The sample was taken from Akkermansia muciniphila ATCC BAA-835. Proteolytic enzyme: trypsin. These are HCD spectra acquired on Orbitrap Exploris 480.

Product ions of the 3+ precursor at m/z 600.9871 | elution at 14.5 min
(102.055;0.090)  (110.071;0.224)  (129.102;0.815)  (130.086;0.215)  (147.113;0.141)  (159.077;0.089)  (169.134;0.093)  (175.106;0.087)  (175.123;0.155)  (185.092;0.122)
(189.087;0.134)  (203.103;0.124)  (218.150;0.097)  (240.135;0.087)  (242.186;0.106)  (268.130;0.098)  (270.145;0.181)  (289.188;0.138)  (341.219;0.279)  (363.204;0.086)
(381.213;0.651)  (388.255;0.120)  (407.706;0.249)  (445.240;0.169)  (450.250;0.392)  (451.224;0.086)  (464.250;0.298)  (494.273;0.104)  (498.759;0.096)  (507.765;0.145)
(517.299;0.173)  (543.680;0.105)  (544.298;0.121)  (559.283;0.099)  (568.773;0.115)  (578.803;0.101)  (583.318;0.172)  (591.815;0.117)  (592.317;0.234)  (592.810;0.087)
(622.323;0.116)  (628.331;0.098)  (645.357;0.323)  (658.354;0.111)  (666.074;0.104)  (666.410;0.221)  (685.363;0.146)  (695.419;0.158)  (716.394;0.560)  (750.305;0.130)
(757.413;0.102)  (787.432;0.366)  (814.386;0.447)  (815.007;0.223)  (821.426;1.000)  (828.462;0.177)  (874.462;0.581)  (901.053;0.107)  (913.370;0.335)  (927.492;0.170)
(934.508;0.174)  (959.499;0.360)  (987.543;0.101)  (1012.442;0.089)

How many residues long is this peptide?
The peptide has 17 residues.

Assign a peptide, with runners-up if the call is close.
AKREAEELSAAQEVAAK, probability 0.99

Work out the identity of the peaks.
102.055 Imm-E, 129.102 y1-H2O, 130.086 y1-NH3, 147.113 y1, 218.150 y2, 289.188 y3, 388.255 y4, 407.706 b7 2+, 464.250 b8 2+, 494.273 y10 2+, 498.759 b9-H2O 2+, 507.765 b9 2+, 517.299 y5, 578.803 b11 2+, 628.331 y6-NH3, 645.357 y6, 685.363 b6, 716.394 y7, 787.432 y8, 874.462 y9, 927.492 b8, 987.543 y10

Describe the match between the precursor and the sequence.
theoretical_mz=600.9865; error=+1.0 ppm.

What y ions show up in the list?
y1, y2, y3, y4, y5, y6, y7, y8, y9 and y10.